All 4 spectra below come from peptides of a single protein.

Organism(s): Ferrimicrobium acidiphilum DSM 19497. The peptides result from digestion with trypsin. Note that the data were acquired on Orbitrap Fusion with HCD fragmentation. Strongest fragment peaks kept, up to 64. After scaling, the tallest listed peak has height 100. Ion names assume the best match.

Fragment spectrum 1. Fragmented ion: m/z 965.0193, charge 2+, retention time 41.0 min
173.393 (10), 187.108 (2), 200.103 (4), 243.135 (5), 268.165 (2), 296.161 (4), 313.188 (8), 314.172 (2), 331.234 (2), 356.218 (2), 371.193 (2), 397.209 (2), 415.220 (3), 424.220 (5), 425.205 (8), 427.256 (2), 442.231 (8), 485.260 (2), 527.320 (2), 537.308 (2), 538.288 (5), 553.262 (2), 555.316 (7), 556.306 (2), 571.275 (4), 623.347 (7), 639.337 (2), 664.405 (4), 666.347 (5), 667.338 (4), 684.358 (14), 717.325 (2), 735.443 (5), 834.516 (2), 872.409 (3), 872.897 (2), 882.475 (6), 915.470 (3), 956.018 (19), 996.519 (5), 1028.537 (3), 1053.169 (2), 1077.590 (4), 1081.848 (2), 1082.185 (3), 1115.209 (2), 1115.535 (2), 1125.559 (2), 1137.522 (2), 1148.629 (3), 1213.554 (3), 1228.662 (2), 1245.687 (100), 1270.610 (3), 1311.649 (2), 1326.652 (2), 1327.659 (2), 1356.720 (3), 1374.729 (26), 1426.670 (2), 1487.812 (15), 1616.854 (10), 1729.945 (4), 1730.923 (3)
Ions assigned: 331.234 (y3), 664.405 (y6), 735.443 (y7), 834.516 (y8), 1077.590 (y10), 1148.629 (y11), 1245.687 (y12), 623.347 (y12(2+)), 1374.729 (y13), 1487.812 (y14), 1616.854 (y15), 1729.945 (y16), 200.103 (b2), 313.188 (b3), 442.231 (b4), 555.316 (b5), 684.358 (b6), 1228.662 (y12-17), 1356.720 (y13-18), 296.161 (b3-17), 424.220 (b4-18), 425.205 (b4-17), 537.308 (b5-18), 538.288 (b5-17), 666.347 (b6-18), 667.338 (b6-17), 527.320 (a5), 956.018 (p-18(2+)), 243.135 (internal LE), 314.172 (internal ALE), 356.218 (internal LEL), 427.256 (internal ALEL), 485.260 (internal LELE)
Peptide matches: {"QALELEPANEVAGYLLAK": "99%"}
Another precursor seems to contribute: SWGNQWSESSPGYDWENPYYQALK/3 at m/z 964.76, with 882.475 (y7), 996.519 (y8), 1125.559 (y9), 1426.670 (y11)

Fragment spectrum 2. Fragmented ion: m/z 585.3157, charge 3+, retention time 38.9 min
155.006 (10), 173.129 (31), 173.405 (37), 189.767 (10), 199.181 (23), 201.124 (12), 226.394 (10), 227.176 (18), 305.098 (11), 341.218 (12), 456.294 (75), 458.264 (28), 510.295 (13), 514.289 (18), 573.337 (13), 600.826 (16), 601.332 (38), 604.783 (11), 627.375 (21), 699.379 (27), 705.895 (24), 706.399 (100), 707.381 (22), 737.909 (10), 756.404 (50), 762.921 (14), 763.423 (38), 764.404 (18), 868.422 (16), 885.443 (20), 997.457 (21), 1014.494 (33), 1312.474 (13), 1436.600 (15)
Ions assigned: 456.294 (y4), 699.379 (y6), 756.404 (y7), 885.443 (y8), 1014.494 (y9), 201.124 (b2), 514.289 (b5), 627.375 (b6), 868.422 (y8-17), 997.457 (y9-17), 173.129 (a2)
Peptide matches: {"TVVDVLIEEGNEPALR": "99%"}

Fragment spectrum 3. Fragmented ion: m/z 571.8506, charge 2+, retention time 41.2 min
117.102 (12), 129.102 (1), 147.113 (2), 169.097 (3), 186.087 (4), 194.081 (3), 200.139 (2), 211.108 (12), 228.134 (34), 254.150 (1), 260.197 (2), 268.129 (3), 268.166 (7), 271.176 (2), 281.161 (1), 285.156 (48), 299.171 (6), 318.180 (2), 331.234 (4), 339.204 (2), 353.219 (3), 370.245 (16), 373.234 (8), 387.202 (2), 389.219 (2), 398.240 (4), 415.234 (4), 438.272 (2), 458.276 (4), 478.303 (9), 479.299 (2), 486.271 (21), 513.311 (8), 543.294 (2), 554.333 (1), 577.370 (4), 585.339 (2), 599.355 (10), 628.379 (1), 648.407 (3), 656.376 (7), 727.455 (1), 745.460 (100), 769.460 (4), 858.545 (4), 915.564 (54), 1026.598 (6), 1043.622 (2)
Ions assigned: 147.113 (y1), 260.197 (y2), 331.234 (y3), 478.303 (y4), 577.370 (y5), 648.407 (y6), 745.460 (y7), 373.234 (y7(2+)), 858.545 (y8), 915.564 (y9), 1043.622 (y10), 228.134 (b2), 285.156 (b3), 398.240 (b4), 129.102 (y1-18), 1026.598 (y10-17), 211.108 (b2-17), 268.129 (b3-17), 200.139 (a2), 370.245 (a4), 169.097 (internal PA), 186.087 (internal QG), 268.166 (internal GIP), 299.171 (internal QGI), 318.180 (internal AVF), 339.204 (internal GIPA), 389.219 (internal AVFA), 415.234 (internal PAVF), 486.271 (internal PAVFA), 599.355 (internal PAVFAI)
Peptide matches: {"VQGIPAVFAIK": "99%"}

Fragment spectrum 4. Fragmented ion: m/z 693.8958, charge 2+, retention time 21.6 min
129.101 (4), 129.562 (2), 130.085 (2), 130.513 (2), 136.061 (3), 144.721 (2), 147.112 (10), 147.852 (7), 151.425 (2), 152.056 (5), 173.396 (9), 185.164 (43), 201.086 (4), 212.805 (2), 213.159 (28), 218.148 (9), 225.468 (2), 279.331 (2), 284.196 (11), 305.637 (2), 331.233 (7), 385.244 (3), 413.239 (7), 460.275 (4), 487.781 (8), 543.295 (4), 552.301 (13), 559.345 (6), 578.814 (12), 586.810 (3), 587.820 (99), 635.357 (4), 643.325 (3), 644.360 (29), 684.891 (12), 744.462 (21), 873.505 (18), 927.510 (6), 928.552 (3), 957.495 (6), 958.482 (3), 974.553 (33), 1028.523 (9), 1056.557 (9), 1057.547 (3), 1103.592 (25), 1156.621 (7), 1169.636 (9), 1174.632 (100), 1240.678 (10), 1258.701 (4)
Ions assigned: 147.112 (y1), 218.148 (y2), 331.233 (y3), 460.275 (y4), 559.345 (y5), 744.462 (y7), 873.505 (y8), 974.553 (y9), 487.781 (y9(2+)), 1103.592 (y10), 552.301 (y10(2+)), 1174.632 (y11), 587.820 (y11(2+)), 644.360 (y12(2+)), 213.159 (b2), 284.196 (b3), 413.239 (b4), 643.325 (b6), 927.510 (b9), 1056.557 (b10), 1169.636 (b11), 1240.678 (b12), 129.101 (y1-18), 130.085 (y1-17), 543.295 (y10-18(2+)), 1156.621 (y11-18), 578.814 (y11-18(2+)), 635.357 (y12-18(2+)), 185.164 (a2), 385.244 (a4), 684.891 (p-18(2+)), 201.086 (internal AE)
Peptide matches: {"VIAETEGKVELAK": "99%"}

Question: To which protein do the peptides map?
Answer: Thioredoxin (trxA1, A0A0D8FWZ9).

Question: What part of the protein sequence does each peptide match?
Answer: VIAETEGKVELAK (45-57), VQGIPAVFAIK (72-82), TVVDVLIEEGNEPALR (111-126), QALELEPANEVAGYLLAK (127-144).

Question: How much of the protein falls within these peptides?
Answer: Together they cover 58 out of 237 residues (24%).